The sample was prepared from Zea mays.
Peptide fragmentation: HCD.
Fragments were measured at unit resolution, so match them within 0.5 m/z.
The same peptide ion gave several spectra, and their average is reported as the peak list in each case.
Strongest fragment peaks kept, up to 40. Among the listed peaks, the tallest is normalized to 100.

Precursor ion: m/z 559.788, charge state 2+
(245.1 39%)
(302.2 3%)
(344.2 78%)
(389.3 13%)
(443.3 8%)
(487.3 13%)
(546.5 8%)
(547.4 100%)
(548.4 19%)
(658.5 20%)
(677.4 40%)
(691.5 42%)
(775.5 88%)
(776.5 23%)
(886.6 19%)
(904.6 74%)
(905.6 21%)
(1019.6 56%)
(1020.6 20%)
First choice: VDEVEASLTR (99%)
PTMs: none; Calculated monoisotopic mass: 1117.5615 Da; Order taken from the database: A6-S7, L8-R10
Fragment matches:
  344.2 b(3)
  389.3 y(3)
  443.3 b(4)
  547.4 y(5)
  548.4 y(5) iso1
  658.5 y(6)-H2O
  775.5 y(7)
  776.5 y(7) iso1
  886.6 y(8)-H2O
  904.6 y(8)
  905.6 y(8) iso1
  1019.6 y(9)
  1020.6 y(9) iso1